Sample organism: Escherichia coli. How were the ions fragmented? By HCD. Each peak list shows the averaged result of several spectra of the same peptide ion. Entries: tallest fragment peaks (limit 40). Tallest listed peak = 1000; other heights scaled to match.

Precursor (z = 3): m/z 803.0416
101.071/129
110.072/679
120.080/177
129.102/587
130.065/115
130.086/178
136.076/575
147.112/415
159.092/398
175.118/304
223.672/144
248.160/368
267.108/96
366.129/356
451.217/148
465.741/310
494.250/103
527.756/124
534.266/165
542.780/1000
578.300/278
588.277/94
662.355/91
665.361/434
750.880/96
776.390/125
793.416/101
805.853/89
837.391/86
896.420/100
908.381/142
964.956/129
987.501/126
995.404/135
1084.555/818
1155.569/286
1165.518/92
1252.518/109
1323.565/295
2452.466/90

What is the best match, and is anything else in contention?
  YSDIHEYSWAAPGHQGGVGFTK (confidence 99%)

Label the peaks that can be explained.
y1 +K	147.112
y2 +T	248.160
y7	665.361
y8 +Q	793.416
y9++ +H	465.741
y10 +G	987.501
y10++	494.250
y11 +P	1084.555
y11++	542.780
y12 +A	1155.569
y12++	578.300
y17++	896.420
y18++ +H	964.956
b3 +YSD	366.129
b7	908.381
b8 +S	995.404
b10 +WA	1252.518
b11 +A	1323.565
y1-H2O	129.102
y1-NH3	130.086
y8-NH3	776.390
y11-NH3++	534.266
int. HE	267.108
Q immonium	101.071
H immonium	110.072
F immonium	120.080
Y immonium	136.076
W immonium	159.092

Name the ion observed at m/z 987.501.
m/z 987.501 corresponds to y10, i.e. the last 10 residues (GHQGGVGFTK), charge 1+.

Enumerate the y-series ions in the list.
y1, y2, y7, y8, y9, y10, y11, y12, y17 and y18.

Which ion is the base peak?
It is y11++ at m/z 542.780: the last 11 residues (PGHQGGVGFTK), charge 2+.

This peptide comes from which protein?
Biodegradative arginine decarboxylase (adiA, P28629), residues 149 to 170.